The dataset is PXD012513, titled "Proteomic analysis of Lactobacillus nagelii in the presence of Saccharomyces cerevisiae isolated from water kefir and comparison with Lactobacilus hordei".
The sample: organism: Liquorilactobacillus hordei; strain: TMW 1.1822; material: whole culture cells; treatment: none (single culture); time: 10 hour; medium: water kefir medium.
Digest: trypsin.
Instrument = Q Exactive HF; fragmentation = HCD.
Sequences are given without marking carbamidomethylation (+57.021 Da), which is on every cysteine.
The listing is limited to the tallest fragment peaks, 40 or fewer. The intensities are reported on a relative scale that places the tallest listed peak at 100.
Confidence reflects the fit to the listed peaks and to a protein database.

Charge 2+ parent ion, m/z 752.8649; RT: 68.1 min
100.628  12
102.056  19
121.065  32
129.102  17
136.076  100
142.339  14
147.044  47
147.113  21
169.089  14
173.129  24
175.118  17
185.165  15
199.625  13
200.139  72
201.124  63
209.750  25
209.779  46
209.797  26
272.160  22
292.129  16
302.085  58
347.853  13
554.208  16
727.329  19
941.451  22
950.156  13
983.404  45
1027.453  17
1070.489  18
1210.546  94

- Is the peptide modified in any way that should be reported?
  Modifications to report: none.

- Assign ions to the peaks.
  102.056 -> E immonium | 129.102 -> y1-18 | 136.076 -> Y immonium | 147.113 -> y1 | 173.129 -> a2 | 201.124 -> b2 | 272.160 -> b3 | 727.329 -> y6 | 941.451 -> b8 | 1070.489 -> y9

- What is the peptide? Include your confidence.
  - SLAYELTYSDNTK - 0.99